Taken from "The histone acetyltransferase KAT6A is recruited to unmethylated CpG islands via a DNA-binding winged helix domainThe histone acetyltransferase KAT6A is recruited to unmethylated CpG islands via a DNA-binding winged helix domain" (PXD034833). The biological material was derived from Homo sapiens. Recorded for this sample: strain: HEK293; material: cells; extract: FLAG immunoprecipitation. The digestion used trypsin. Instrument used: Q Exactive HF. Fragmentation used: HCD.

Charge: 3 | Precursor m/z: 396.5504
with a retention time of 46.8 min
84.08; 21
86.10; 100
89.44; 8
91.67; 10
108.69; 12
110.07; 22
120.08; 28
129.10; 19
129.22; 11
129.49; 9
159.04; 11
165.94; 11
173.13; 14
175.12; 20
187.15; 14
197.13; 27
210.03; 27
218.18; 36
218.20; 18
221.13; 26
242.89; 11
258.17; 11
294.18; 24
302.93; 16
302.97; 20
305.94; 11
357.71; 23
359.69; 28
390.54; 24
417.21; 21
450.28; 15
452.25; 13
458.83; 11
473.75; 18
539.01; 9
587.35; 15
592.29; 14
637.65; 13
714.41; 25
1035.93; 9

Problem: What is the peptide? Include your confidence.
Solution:
1) QLLDMHFKR	very strong, 99%

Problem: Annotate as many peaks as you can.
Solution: 175.12 -> y1+; 450.28 -> y3+; 587.35 -> y4+; 294.18 -> y4++; 359.69 -> y5++; 417.21 -> y6++; 473.75 -> y7++; 452.25 -> b4-H2O+; 390.54 -> prec-H2O+++; 84.08 -> K-NH3 immonium; 86.10 -> L/I immonium; 110.07 -> H immonium; 120.08 -> F immonium

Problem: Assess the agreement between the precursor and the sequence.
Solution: The mass error is +1.1 ppm, as the calculated m/z is 396.5500.

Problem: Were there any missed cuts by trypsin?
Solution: Uncut after K8; total 1.